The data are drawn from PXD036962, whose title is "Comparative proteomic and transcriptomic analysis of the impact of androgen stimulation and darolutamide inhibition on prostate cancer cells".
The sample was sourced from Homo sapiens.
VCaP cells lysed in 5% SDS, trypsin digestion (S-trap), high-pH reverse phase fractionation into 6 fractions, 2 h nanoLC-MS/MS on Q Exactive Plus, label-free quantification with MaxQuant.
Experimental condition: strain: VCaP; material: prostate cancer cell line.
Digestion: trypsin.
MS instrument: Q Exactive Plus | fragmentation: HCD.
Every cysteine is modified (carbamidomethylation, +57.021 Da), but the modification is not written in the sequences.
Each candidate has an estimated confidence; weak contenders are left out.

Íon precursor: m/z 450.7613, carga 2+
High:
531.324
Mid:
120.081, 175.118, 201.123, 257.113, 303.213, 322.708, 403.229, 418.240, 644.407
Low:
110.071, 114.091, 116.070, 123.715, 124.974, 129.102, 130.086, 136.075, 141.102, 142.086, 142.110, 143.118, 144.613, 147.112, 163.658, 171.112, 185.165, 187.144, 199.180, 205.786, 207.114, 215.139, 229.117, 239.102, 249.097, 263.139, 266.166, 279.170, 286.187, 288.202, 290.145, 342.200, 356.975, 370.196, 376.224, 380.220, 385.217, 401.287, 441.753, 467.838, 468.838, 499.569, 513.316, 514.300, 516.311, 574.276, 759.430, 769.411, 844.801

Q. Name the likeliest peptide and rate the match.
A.
#1 [+27.9949]-IDLLDRK (90%)

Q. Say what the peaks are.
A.
- 147.11: y1+
- 303.21: y2+
- 418.24: y3+
- 531.32: y4+
- 266.17: y4++
- 644.41: y5+
- 322.71: y5++
- 759.43: y6+
- 380.22: y6++
- 142.09: b1+
- 257.11: b2+
- 370.20: b3+
- 129.10: y1-H2O+
- 130.09: y1-NH3+
- 286.19: y2-NH3+
- 513.32: y4-H2O+
- 514.30: y4-NH3+
- 239.10: b2-H2O+
- 114.09: a1+
- 229.12: a2+
- 342.20: a3+
- 441.75: prec-H2O++
- 385.22: LDR internal

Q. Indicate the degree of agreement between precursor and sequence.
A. Calc. m/z 450.7611, error +0.5 ppm.

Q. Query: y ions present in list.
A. y1, y2, y3, y4, y5 and y6.

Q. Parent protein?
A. Tyrosine--tRNA ligase, cytoplasmic (YARS1, P54577), residues 232 to 238.

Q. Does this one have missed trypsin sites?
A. Count: 1. Location: after R6.